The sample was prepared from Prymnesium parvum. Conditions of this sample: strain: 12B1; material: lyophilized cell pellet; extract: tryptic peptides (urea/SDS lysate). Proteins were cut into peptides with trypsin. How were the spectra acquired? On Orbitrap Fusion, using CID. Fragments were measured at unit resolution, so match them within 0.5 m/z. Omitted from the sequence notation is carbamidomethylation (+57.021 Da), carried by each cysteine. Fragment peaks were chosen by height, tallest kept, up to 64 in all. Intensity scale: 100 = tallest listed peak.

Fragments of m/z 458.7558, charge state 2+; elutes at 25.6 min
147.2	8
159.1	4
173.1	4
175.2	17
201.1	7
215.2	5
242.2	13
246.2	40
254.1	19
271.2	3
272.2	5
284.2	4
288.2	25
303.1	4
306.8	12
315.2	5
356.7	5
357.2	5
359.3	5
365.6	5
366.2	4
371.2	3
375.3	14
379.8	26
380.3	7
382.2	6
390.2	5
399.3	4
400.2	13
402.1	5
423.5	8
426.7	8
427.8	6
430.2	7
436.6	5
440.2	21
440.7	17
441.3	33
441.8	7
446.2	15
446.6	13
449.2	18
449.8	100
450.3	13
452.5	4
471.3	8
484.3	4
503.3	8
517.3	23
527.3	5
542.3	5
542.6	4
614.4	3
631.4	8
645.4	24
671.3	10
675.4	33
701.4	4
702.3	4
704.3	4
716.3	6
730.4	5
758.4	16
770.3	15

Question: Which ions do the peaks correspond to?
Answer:
y1 +K: 147.2
y2 +V: 246.2
y3 +E: 375.3
y4 +A: 446.2
y5 +A: 517.3
y6 +Q: 645.4
y7 +L: 758.4
y7^2: 379.8
b2 +GT: 159.1
b3 +L: 272.2
b4 +Q: 400.2
b5 +A: 471.3
b6 +A: 542.3
b7 +E: 671.3
b8 +V: 770.3
b3-H2O: 254.1
b4-H2O: 382.2
parent-H2O^2: 449.8

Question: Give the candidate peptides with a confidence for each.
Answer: GTLQAAEVK
Match confidence: 0.99
Runners-up: none

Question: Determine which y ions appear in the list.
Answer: y1, y2, y3, y4, y5, y6 and y7.